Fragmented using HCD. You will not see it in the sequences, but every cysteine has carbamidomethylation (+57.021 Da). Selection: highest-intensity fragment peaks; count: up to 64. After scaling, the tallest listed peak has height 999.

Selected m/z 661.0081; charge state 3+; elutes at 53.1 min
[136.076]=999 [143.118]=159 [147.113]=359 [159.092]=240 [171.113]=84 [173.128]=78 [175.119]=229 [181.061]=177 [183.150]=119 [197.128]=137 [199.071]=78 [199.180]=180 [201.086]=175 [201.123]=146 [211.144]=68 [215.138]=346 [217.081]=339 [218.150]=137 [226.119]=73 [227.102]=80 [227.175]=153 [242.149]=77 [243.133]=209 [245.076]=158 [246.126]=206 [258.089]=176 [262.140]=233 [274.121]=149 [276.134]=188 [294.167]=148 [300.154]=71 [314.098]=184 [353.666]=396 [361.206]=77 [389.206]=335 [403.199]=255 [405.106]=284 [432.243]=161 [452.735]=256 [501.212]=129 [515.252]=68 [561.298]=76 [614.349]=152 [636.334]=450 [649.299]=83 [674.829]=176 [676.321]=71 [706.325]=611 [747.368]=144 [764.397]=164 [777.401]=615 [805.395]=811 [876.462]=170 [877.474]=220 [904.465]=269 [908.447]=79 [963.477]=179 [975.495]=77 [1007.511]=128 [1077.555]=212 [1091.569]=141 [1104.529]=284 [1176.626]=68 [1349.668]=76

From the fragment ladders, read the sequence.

For precursor m/z 661.0081 and charge 3+: neutral mass 1980.002 Da.

y series, C-terminal residue first, counted from water plus a proton (19.018):
y1 147.113: +128.095 = K
y2 262.140: +115.027 = D
y3 361.206: +99.066 = V
y4 432.243: +71.037 = A
y6 636.334: +204.091 = a gap (could be F + G, in either order)
y7 764.397: +128.063 = Q
y8 877.474: +113.077 = L/I
y10 1077.555: +200.081 = a gap (could be A + E, in either order)
y11 1176.626: +99.071 = V
Intact peptide (MH+) less the final y ion: 804.38 = a stretch that the mass alone does not identify

b-ion series, N-terminus onward, starting at 1.007 (a proton):
b2 294.167: +293.160 = a gap (could be H + R, in either order)
b(n) 649.299: +355.132 = a stretch that the mass alone does not identify
b(n) 706.325: +57.026 = G
b(n) 805.395: +99.070 = V
b(n) 904.465: +99.070 = V
b(n) 975.495: +71.030 = A
b(n) 1104.529: +129.034 = E

The steps fix [293.160 Da][355.132 Da]GVVAELQ[204.091 Da]AVDK, where a mass stands for residues that they leave open. Each L may be isoleucine.

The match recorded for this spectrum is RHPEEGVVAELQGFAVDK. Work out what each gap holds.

- RH: calculated 293.160, observed 293.160
- PEE: calculated 355.138, observed 355.132
- GF: calculated 204.090, observed 204.091
Total: 1980.006 Da calculated, 1980.002 Da from the precursor.

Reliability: 99%
Matched peaks:
- 147.113: y1
- 262.140: y2
- 361.206: y3
- 432.243: y4
- 636.334: y6
- 764.397: y7
- 877.474: y8
- 1077.555: y10
- 1176.626: y11
- 294.167: b2
- 649.299: b5
- 706.325: b6
- 353.666: b6++
- 805.395: b7
- 403.199: b7++
- 904.465: b8
- 452.735: b8++
- 975.495: b9
- 1104.529: b10
- 561.298: y5-H2O
- 747.368: y7-NH3
- 777.401: a7
- 876.462: a8
- 143.118: internal VA-CO
- 171.113: internal VA
- 201.086: internal AE
- 215.138: internal EL-CO
- 227.102: internal PE
- 242.149: internal LQ
- 243.133: internal EL
- 276.134: internal GFA
- 300.154: internal VAE